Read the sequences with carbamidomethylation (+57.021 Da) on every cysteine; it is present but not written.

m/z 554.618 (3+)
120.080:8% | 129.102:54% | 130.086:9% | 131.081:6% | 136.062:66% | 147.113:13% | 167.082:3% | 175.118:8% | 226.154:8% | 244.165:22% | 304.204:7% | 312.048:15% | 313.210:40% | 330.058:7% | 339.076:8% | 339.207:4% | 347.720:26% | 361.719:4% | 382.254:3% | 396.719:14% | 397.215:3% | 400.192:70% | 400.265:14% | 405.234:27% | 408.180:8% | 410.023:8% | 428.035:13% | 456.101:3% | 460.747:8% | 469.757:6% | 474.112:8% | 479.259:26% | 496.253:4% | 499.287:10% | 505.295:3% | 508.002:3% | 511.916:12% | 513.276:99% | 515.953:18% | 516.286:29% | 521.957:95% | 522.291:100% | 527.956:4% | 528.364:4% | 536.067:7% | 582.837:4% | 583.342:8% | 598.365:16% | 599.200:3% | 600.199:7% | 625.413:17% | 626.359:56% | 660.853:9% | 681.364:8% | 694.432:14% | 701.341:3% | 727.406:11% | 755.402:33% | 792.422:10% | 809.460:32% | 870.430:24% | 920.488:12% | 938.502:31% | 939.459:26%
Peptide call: RAGDLLEDS(ph)PKRPK
Assignment confidence: 99%
Chemical formula: C67H117N22O25P
Monoisotopic mass: 1660.8298 Da
Explained intensity: 68%
Backbone bonds with an ion: 10 of 13
Annotation: 147.113 (y1); 244.165 (y2); 400.265 (y3); 528.364 (y4); 625.413 (y5); 313.210 (y5²⁺); 400.192 (b4); 513.276 (b5); 626.359 (b6); 755.402 (b7); 870.430 (b8); 129.102 (y1-H2O); 130.086 (y1-NH3); 226.154 (y2-H2O); 382.254 (y3-H2O); 694.432 (y6-H3PO4); 347.720 (y6-H3PO4²⁺); 809.460 (y7-H3PO4); 405.234 (y7-H3PO4²⁺); 938.502 (y8-H3PO4); 469.757 (y8-H3PO4²⁺); 582.837 (y10-H3PO4²⁺); 496.253 (b5-NH3); 660.853 (b12-H3PO4²⁺); 598.365 (a6); 727.406 (a7); 521.957 (precursor-H3PO4³⁺); 522.291 (precursor-H3PO4³⁺ M+1)

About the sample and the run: Species listed for the study: Macaca mulatta and Rattus norvegicus. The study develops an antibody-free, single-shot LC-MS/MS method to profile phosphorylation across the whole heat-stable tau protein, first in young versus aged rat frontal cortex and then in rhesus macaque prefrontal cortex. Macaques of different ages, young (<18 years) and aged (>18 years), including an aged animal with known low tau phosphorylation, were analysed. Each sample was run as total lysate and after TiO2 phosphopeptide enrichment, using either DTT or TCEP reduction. Conditions of this sample: material: dorsolateral prefrontal cortex; time: 28.6 years of age; age group: aged; extract: heat-stable fraction, TiO2 phosphopeptide enrichment. The digesting enzyme was trypsin. The data come from Q Exactive.